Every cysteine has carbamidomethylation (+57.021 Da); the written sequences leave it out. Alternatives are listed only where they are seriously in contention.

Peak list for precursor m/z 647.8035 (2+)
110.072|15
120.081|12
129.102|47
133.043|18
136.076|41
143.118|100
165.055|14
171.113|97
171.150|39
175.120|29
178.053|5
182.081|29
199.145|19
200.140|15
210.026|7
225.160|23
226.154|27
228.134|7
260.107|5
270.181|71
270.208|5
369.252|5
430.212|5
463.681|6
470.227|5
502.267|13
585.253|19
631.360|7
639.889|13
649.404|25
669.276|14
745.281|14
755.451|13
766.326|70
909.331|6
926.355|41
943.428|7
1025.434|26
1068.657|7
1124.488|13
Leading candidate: AVVVCPKDEDY
Certainty: 99%
Also possible: none found
Modifications: only the fixed ones
Theoretical neutral mass: 1293.5911 Da
Precursor error: +1.0 ppm
Backbone bonds with an ion: 6 of 10
Protein's organism: Felis catus
Residues whose order the peaks leave open: A1-V2, K7-D10
Peaks accounted for:
110.072|15 <none>
120.081|12 <none>
129.102|47 <none>
133.043|18 <immonium C(cam)>
136.076|41 <immonium Y>
143.118|100 <a2>
165.055|14 <none>
171.113|97 <b2>
171.150|39 <int. VV-CO>
175.120|29 <none>
178.053|5 <none>
182.081|29 <y1>
199.145|19 <int. VV>
200.140|15 <none>
210.026|7 <none>
225.160|23 <none>
226.154|27 <int. PK>
228.134|7 <none>
260.107|5 <int. VC>
270.181|71 <b3>
270.208|5 <none>
369.252|5 <b4>
430.212|5 <none>
463.681|6 <y7++>
470.227|5 <int. PKDE>
502.267|13 <none>
585.253|19 <int. PKDED>
631.360|7 <none>
639.889|13 <none>
649.404|25 <none>
669.276|14 <y5>
745.281|14 <none>
755.451|13 <none>
766.326|70 <y6>
909.331|6 <y7-NH3>
926.355|41 <y7>
943.428|7 <none>
1025.434|26 <y8>
1068.657|7 <none>
1124.488|13 <y9>

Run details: The sample was sourced from Felis catus. Sample details: strain: domestic short hair; material: kidney; health: AA amyloidosis with renal failure; setting: animal shelter. Proteins were subjected to digestion with trypsin. For these measurements the instrument was Q Exactive and fragmentation was done by HCD.